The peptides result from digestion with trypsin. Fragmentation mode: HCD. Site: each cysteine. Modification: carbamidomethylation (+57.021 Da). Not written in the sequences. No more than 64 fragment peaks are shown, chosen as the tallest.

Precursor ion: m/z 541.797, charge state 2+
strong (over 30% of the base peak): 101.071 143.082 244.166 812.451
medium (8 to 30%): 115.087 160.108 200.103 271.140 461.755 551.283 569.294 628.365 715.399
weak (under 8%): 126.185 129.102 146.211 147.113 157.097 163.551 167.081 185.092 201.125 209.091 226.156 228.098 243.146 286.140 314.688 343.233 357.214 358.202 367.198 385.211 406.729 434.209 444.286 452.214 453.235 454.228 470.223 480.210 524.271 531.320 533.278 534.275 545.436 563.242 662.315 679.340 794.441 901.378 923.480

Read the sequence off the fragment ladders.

Precursor: m/z 541.797; charge: 2+; neutral mass: 1081.579 Da.

y series read C-terminus first; origin at water plus a proton (19.018):
y1 147.113: +128.095 = K
y2 244.166: +97.053 = P
y3 343.233: +99.067 = V
y4 444.286: +101.053 = T
y5 531.320: +87.034 = S
y6 628.365: +97.045 = P
y7 715.399: +87.034 = S
y8 812.451: +97.052 = P
From the end of the y ladder to the whole peptide (MH+): 270.14 = maybe N + R; order not shown

We read the b series from the N-terminus, starting from a proton (1.007):
b2 143.082: +142.075 = maybe A + A
b3 271.140: +128.058 = Q

Sequence with mass gaps: [142.075]QPSPSTVPK.

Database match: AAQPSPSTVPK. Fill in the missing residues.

The gap of 142.075 is AA, calculated 142.074.
Calculated mass 1081.577 Da; observed 1081.579 Da.

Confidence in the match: secure
Peaks accounted for:
147.113 → y1+
244.166 → y2+
343.233 → y3+
444.286 → y4+
531.320 → y5+
628.365 → y6+
314.688 → y6++
715.399 → y7+
358.202 → y7++
812.451 → y8+
406.729 → y8++
143.082 → b2+
271.140 → b3+
129.102 → y1-H2O+
226.156 → y2-H2O+
794.441 → y8-H2O+
923.480 → y9-NH3+
461.755 → y9-H2O++
115.087 → a2+
243.146 → a3+
533.278 → parent-NH3++
157.097 → PS-CO internal
167.081 → PS-H2O internal
185.092 → PS internal
200.103 → AQ internal
201.125 → TV internal
286.140 → PST internal
385.211 → PSTV internal
470.223 → PSPST internal
569.294 → PSPSTV internal
101.071 → immonium Q